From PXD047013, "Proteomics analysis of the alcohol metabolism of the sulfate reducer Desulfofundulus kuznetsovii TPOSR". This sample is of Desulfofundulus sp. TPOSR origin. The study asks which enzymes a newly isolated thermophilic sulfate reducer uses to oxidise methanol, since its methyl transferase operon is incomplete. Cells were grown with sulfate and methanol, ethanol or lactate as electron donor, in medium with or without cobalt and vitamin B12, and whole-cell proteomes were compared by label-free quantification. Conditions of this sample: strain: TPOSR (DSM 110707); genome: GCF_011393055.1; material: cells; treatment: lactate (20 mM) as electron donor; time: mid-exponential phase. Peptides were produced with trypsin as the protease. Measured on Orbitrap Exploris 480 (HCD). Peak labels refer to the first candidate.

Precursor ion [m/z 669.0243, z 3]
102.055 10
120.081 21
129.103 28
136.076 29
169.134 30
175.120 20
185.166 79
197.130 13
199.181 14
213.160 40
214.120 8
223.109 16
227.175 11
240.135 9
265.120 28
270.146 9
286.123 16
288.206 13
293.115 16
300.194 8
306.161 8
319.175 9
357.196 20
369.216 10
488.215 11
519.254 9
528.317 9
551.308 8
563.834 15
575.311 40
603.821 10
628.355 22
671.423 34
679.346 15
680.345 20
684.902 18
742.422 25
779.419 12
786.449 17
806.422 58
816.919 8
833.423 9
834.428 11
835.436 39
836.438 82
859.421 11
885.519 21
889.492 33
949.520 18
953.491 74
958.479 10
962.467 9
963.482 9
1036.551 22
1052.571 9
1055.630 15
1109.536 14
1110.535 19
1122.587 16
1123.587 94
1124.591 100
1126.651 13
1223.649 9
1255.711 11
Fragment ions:
175.12  y(1)
671.42  y(6)
786.45  y(7)
885.52  y(8)
1055.63  y(10)
528.32  y(10)(2+)
1126.65  y(11)
563.83  y(11)(2+)
1255.71  y(12)
628.36  y(12)(2+)
684.90  y(13)(2+)
293.12  b(2)
488.22  b(4)-18
102.06  a(1)
265.12  a(2)
136.08  imm. Y
Interpretation: EYVNMIEAGIVDPAKVTR
Confidence: very strong, 99%
Calculated monoisotopic mass: 2004.0350 Da; Precursor error: +8.0 ppm; Matched intensity: 20%; Bonds covered: 9 of 17; Observed mass: 2004.051 Da; Residues the ladder does not order: E1-Y2, V3-M5, G9-I10, P13-T17